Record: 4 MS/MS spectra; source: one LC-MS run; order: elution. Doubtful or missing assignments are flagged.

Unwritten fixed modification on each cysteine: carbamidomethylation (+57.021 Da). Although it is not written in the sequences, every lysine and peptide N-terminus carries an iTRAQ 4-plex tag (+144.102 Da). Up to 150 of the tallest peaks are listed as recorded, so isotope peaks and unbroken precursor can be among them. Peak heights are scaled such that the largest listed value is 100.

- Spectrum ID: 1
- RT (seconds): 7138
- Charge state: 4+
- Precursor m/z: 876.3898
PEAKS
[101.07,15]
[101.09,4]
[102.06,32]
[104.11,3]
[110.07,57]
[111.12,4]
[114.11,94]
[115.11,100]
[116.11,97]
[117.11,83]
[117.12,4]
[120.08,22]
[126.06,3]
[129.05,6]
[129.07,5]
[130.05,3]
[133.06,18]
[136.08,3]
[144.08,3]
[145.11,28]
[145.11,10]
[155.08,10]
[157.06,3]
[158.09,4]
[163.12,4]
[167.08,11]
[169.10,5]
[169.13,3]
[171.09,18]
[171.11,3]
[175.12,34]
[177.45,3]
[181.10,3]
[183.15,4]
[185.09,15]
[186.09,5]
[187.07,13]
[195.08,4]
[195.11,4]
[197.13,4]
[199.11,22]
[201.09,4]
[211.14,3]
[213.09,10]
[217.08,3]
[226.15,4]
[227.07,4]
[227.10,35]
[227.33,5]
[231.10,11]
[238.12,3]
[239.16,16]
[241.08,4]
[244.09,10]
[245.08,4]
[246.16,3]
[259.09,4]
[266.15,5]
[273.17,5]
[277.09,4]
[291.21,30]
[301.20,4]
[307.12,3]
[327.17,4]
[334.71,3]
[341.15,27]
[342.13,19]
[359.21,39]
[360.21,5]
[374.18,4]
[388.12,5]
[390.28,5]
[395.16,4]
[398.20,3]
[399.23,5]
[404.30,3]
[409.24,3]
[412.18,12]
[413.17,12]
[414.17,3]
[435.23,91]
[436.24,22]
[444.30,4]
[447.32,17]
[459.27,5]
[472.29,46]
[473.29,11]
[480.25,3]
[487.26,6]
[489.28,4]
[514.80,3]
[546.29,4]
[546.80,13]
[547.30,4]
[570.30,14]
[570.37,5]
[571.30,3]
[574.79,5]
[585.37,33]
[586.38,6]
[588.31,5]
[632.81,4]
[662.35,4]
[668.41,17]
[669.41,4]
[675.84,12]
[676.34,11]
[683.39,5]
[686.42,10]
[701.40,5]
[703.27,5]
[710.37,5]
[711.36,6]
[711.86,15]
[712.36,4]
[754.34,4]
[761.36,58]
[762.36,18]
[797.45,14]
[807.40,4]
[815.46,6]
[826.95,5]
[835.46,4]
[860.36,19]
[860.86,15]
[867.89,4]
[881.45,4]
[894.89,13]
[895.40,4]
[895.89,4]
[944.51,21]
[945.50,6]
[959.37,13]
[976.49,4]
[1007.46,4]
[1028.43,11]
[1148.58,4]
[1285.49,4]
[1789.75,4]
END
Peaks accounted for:
reporter ion: 115.11
reporter ion: 116.11
reporter ion: 114.11
y3: 435.23
reporter ion: 117.11
y6: 761.36
b3: 472.29
b2: 359.21
y1: 175.12
b4: 585.37
imm. E: 102.06
cleaved tag: 145.11
int. PEN: 341.15
y3 isotope: 436.24
b7: 944.51
y6 isotope: 762.36
b5-H2O: 668.41
b6-H2O: 797.45
y14-H3PO4^2: 894.89
int. PENA: 412.18
b3 isotope: 473.29
b5: 686.42
b6: 815.46
b7 isotope: 945.50
b4 isotope: 586.38
b2 isotope: 360.21
y8^2: 574.79
reporter ion: 117.12
y11^2: 754.34
b5-H2O isotope: 669.41
y14-H3PO4^2 isotope: 895.40
y1-NH3: 158.09
y8: 1148.58
a3: 444.30
imm. Y: 136.08
Match: VDIITEEM[Oxidation]PENALPS[Phospho]DEDDKDPNDPYR as its M+1 isotope (prob. 0.55); alternatively VDIITEEM[Oxidation]PEN[Deamidated]ALPS[Phospho]DEDDKDPNDPYR (prob. 0.35)

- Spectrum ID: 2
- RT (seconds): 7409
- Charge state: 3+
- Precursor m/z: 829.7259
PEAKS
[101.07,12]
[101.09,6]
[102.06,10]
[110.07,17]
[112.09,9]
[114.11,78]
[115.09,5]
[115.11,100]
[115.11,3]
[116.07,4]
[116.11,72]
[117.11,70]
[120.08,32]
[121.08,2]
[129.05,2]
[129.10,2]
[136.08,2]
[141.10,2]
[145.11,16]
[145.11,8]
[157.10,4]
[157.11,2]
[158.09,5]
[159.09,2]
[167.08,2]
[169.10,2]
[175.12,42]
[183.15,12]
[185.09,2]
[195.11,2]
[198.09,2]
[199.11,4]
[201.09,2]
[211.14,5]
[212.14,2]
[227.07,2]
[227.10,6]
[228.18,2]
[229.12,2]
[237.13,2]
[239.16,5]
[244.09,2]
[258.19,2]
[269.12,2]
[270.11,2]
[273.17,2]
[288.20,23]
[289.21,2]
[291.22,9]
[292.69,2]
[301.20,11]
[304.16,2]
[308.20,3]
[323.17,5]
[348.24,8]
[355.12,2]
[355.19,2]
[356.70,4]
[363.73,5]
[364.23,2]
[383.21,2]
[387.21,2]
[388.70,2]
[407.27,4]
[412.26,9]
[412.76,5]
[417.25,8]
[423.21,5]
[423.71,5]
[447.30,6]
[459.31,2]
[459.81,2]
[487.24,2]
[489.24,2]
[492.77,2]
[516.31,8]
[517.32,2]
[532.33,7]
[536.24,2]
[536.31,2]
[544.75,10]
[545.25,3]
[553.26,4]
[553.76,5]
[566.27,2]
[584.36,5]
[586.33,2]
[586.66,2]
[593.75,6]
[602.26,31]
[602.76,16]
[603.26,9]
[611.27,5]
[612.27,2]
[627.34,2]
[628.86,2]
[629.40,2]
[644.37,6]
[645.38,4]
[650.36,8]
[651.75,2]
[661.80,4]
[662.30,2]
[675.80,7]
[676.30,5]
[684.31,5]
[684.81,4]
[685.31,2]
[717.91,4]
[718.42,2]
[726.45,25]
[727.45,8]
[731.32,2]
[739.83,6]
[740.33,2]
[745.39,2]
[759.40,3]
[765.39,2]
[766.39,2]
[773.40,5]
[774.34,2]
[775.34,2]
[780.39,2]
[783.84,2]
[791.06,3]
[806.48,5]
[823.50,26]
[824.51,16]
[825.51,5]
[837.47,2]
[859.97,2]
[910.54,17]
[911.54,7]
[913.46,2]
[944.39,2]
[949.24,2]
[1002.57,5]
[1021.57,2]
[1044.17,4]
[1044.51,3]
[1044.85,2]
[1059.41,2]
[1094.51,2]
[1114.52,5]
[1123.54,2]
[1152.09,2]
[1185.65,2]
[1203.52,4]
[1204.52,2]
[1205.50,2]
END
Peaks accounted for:
reporter ion: 115.11
reporter ion: 114.11
reporter ion: 116.11
reporter ion: 117.11
y1: 175.12
imm. F: 120.08
b9-H3PO4^2: 602.26
y7: 823.50
y6: 726.45
y2: 288.20
y8: 910.54
cleaved tag: 145.11
b9-H3PO4^2 isotope: 602.76
y7 isotope: 824.51
int. PI-CO: 183.15
imm. Q: 101.07
b8-H3PO4^2: 544.75
imm. E: 102.06
b9-H3PO4^2 2nd isotope: 603.26
imm. R-NH3: 112.09
y7^2: 412.26
y3: 417.25
y6 isotope: 727.45
y4: 516.31
y8 isotope: 911.54
b10-H3PO4^2: 675.80
b11-H3PO4^2: 739.83
y1-NH3: 158.09
y6^2: 363.73
b6-H3PO4^2: 423.21
b4^2: 323.17
y7-NH3: 806.48
y7^2 isotope: 412.76
b6-H3PO4^2 isotope: 423.71
b10-H3PO4^2 isotope: 676.30
int. PI: 211.14
y7 2nd isotope: 825.51
b9-H3PO4: 1203.52
int. PPIV: 407.27
int. SP-CO: 157.10
reporter ion: 115.11
b8-H3PO4^2 isotope: 545.25
int. PPI: 308.20
b11-H3PO4^2 isotope: 740.33
int. PP: 195.11
int. VE: 229.12
int. PPIVE: 536.31
y1-H2O: 157.11
int. SP: 185.09
int. QD: 244.09
b3: 489.24
b7-H3PO4^2: 487.24
b9-H3PO4 isotope: 1204.52
y10: 1185.65
b1: 273.17
y2 isotope: 289.21
imm. F isotope: 121.08
b5^2: 388.70
y5: 629.40
y9-NH3: 1021.57
int. SP-H2O: 167.08
y4 isotope: 517.32
y6^2 isotope: 364.23
Match: QSERMS[Phospho]QDDFQSPPIVELR as its M+1 isotope (prob. 0.98)
Theoretical neutral mass: 2485.1430 Da
Explained intensity: 73%
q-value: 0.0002

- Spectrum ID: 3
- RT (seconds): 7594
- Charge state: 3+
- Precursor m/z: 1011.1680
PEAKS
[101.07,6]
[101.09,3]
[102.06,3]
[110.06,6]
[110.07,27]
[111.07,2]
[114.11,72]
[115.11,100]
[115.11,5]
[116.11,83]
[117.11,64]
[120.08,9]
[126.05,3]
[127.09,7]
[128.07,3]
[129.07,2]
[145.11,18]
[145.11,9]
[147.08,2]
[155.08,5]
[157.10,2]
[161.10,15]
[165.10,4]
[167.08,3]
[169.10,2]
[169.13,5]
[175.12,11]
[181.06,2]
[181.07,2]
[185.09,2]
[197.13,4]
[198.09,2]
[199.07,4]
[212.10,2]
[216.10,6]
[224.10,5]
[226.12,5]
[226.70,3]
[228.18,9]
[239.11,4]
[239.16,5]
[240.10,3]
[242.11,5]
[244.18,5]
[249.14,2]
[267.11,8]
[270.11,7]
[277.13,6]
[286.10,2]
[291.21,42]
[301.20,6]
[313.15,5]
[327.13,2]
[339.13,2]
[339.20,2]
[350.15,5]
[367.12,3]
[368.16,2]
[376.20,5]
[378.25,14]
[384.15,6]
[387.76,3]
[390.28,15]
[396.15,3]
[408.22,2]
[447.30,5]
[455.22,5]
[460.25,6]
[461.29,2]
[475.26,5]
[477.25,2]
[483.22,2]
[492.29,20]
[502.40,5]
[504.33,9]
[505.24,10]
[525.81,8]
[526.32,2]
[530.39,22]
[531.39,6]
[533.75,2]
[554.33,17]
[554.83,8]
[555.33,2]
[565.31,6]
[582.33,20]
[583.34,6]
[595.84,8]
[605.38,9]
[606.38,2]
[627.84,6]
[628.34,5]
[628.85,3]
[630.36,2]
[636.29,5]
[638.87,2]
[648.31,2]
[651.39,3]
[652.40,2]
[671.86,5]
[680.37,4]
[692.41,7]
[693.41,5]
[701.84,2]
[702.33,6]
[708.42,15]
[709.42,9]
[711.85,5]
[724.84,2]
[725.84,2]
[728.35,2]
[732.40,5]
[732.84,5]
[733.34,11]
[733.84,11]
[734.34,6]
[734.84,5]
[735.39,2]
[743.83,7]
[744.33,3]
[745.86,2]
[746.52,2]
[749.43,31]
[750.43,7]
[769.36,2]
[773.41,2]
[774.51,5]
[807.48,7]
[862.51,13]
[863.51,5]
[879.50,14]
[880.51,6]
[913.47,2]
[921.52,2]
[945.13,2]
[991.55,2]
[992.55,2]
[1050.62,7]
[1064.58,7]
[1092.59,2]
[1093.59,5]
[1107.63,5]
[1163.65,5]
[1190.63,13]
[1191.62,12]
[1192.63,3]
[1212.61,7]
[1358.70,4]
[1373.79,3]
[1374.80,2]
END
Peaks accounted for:
reporter ion: 115.11
reporter ion: 116.11
reporter ion: 114.11
reporter ion: 117.11
y1: 291.21
y6: 749.43
b2: 530.39
y3: 492.29
cleaved tag: 145.11
b7^2: 554.33
y2: 378.25
y7: 862.51
imm. F: 120.08
y4: 605.38
b6^2: 525.81
b7^2 isotope: 554.83
y6 isotope: 750.43
y5: 692.41
b6: 1050.62
b8^2: 627.84
imm. Q: 101.07
b2 isotope: 531.39
b4: 774.51
reporter ion: 115.11
y7 isotope: 863.51
y5 isotope: 693.41
y9 isotope: 1093.59
y6-NH3: 732.40
b8^2 isotope: 628.34
a2: 502.40
b7: 1107.63
y3-NH3: 475.26
imm. E: 102.06
b8^2 2nd isotope: 628.85
b4^2: 387.76
y9: 1092.59
b6^2 isotope: 526.32
b5^2: 461.29
b7^2 2nd isotope: 555.33
a4: 746.52
b10^2: 735.39
y4 isotope: 606.38
y8 isotope: 992.55
y8: 991.55
Match: LKPFFEGM[Oxidation]SQSS[Phospho]SQTEIGSLNSK as its M+1 isotope (prob. 0.30); alternatively LKPFFEGM[Oxidation]SQS[Phospho]SSQTEIGSLNSK as its M+1 isotope (prob. 0.25); alternatively LKPFFEGM[Oxidation]SQSSS[Phospho]QTEIGSLNSK as its M+1 isotope (prob. 0.25); alternatively LKPFFEGM[Oxidation]S[Phospho]QSSSQTEIGSLNSK as its M+1 isotope (prob. 0.15)

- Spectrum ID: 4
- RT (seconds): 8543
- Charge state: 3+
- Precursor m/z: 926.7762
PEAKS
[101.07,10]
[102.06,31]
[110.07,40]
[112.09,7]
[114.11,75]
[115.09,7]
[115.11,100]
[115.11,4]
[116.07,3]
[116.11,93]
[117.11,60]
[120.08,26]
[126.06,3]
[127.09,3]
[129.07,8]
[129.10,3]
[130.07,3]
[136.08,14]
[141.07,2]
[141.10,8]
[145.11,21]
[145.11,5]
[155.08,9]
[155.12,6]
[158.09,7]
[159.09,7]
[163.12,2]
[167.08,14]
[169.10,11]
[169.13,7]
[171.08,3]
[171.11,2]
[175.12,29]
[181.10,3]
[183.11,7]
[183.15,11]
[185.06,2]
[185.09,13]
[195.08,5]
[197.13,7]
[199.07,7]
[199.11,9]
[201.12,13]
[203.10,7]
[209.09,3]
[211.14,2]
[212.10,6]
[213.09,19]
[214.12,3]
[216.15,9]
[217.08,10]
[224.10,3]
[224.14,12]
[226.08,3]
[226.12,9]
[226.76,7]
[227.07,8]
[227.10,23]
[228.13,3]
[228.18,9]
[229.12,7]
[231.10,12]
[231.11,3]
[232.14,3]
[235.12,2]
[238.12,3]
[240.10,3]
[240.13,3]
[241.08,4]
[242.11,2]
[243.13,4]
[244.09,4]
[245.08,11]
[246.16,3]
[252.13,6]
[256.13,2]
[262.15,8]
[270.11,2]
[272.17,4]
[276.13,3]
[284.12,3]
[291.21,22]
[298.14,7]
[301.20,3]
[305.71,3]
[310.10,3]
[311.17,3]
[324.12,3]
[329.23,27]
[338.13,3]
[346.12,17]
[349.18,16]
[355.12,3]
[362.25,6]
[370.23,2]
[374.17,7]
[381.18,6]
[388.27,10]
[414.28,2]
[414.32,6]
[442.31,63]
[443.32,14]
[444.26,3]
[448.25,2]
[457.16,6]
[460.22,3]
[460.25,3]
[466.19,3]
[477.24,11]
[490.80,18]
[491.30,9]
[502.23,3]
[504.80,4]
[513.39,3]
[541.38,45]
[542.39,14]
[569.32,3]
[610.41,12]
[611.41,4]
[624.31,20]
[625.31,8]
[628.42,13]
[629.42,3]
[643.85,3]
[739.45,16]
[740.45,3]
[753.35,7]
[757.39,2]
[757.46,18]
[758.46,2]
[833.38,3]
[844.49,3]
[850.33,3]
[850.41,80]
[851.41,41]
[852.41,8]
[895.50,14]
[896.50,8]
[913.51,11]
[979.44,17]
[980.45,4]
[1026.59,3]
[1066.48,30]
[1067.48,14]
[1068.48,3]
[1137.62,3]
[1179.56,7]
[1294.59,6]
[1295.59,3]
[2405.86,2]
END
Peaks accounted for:
reporter ion: 115.11
reporter ion: 116.11
y7: 850.41
reporter ion: 114.11
b3: 442.31
reporter ion: 117.11
b4: 541.38
y7 isotope: 851.41
imm. E: 102.06
y9: 1066.48
y1: 175.12
b2: 329.23
imm. F: 120.08
int. EP: 227.10
cleaved tag: 145.11
y5: 624.31
int. ET-H2O: 213.09
b6: 757.46
int. TED: 346.12
y8: 979.44
b6-H2O: 739.45
y3: 349.18
b3 isotope: 443.32
y9 isotope: 1067.48
b4 isotope: 542.39
int. LS: 201.12
b5: 628.42
int. ET: 231.10
b5-H2O: 610.41
b8-H3PO4: 913.51
int. ED: 245.08
y4: 477.24
int. SE: 217.08
imm. Q: 101.07
b1: 216.15
int. EP-CO: 199.11
y2: 262.15
int. ED-H2O: 227.07
y5 isotope: 625.31
y7 2nd isotope: 852.41
int. SE-H2O: 199.07
imm. R-NH3: 112.09
y6: 753.35
int. LS-H2O: 183.11
int. ET-CO: 203.10
y10: 1179.56
int. PEF: 374.17
y1-NH3: 158.09
int. DL: 229.12
a3: 414.32
y11: 1294.59
reporter ion: 115.11
b5-H2O isotope: 611.41
int. IE: 243.13
y8 isotope: 980.45
b9-H3PO4: 1026.59
y11 isotope: 1295.59
y7-NH3: 833.38
b6-H2O isotope: 740.45
a4: 513.39
int. EP-H2O: 209.09
b7: 844.49
int. PEFQ: 502.23
int. FQ: 276.13
y9 2nd isotope: 1068.48
b5 isotope: 629.42
y4-NH3: 460.22
b6 isotope: 758.46
Match: AILVSESS[Phospho]IETEDLSEPEFQSSR as its M+1 isotope (prob. 0.80); alternatively AILVSESSIET[Phospho]EDLSEPEFQSSR as its M+1 isotope (prob. 0.10); alternatively AILVSES[Phospho]SIETEDLSEPEFQSSR as its M+1 isotope (prob. 0.10)

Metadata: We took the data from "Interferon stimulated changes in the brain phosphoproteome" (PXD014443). Species sampled: Mus musculus. Digestion was done with trypsin. Instrument = Q Exactive.